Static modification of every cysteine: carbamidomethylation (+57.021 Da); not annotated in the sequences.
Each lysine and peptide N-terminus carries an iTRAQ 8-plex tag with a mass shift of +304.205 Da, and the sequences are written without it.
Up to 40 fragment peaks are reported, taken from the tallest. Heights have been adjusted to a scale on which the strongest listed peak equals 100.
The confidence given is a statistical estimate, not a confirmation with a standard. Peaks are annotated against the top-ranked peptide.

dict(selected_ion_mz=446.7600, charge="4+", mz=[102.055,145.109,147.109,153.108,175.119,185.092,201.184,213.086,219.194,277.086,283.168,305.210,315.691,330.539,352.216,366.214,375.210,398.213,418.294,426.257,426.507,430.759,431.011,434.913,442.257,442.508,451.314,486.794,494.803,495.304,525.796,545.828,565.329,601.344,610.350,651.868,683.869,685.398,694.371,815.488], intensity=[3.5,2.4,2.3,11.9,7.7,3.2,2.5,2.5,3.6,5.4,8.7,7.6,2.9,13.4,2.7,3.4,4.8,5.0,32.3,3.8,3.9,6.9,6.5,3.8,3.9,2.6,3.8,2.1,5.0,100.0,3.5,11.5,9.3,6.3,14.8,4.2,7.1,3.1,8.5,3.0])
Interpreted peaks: [(495.304, "y6++"), (418.294, "b1"), (610.350, "y8++"), (330.539, "y6+++"), (545.828, "y7++"), (565.329, "b2"), (694.371, "b3"), (175.119, "y1"), (305.210, "tag ion"), (683.869, "y9++"), (430.759, "precursor-CH4SO++++"), (431.011, "precursor-CH4SO++++ isotope"), (601.344, "y8-H2O++"), (277.086, "internal-M[+15.9949]E"), (651.868, "y9-CH4SO++"), (442.257, "precursor-H2O++++"), (102.055, "imm E"), (815.488, "internal-PGLKD"), (442.508, "precursor-NH3++++"), (486.794, "y6-NH3++")]
Proposed sequence: LM[+15.9949]ETPGLKDR (high, 99%)
Modifications: oxidation on M2
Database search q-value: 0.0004
Source protein: Phosphoenolpyruvate/phosphate translocator (Tpt1, Q84XB7)
Protein positions: 250-259
Precursor neutral mass: 1783.011 Da
Order not shown by the fragments: P5-D9

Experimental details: The biological material was derived from Phaeodactylum tricornutum. Sample conditions: material: cells. Enzymatic digestion was performed using trypsin. Spectra were acquired on LTQ Orbitrap Velos.